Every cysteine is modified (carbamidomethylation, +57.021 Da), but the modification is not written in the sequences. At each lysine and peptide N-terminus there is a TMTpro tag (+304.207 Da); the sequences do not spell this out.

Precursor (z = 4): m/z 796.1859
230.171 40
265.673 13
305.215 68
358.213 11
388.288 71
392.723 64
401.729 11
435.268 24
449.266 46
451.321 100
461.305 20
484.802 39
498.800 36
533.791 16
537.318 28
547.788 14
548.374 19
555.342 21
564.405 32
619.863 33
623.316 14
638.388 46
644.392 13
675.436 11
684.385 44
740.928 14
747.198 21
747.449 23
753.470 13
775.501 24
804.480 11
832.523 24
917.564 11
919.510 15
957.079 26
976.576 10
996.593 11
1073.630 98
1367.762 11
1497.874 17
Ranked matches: {"S(+79.97)RQGS(+79.97)LVLEELKPGSGPNLK": "almost certain"}
Mods: phosphorylation on S1 and phosphorylation on S5 | Chemical formula: C115[13C]21H234N30[15N]6O45P2 | Calculated mass: 3180.7131 Da | Explained intensity: 39% | Protein's organism: Mus musculus | Precursor neutral mass: 3180.714 Da | Order taken from the database: S1-L11, G14-S15, P17-N18
Ions assigned: y1 (451.32), y2 (564.41), y4 (775.50), y5 (832.52), y7 (976.58), y8 (1073.63), y8 2+ (537.32), y9 2+ (753.47), b2-H3PO4 2+ (265.67), b4-H3PO4 2+ (358.21), b7-H3PO4 2+ (547.79), internal ELK (675.44), internal EELK (804.48), tag ion (305.22)

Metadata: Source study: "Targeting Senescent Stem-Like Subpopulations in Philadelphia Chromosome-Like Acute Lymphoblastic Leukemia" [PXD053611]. Taxon: Mus musculus. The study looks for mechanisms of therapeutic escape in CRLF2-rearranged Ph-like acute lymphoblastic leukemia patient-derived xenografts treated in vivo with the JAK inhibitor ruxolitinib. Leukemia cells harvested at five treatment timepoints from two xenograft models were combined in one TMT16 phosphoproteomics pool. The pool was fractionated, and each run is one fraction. Recorded for this sample: run type: fraction series; material: leukemia cells from xenograft; health: CRLF2-rearranged Ph-like B-cell acute lymphoblastic leukemia; treatment: ruxolitinib in vivo; extract: TiO2 phosphopeptide enrichment; mixed channels: ruxolitinib 0, 3, 7, 28, 56 days in two xenograft models; fraction: 3. Digestion protease: trypsin. Which instrument and fragmentation? Q Exactive HF and HCD.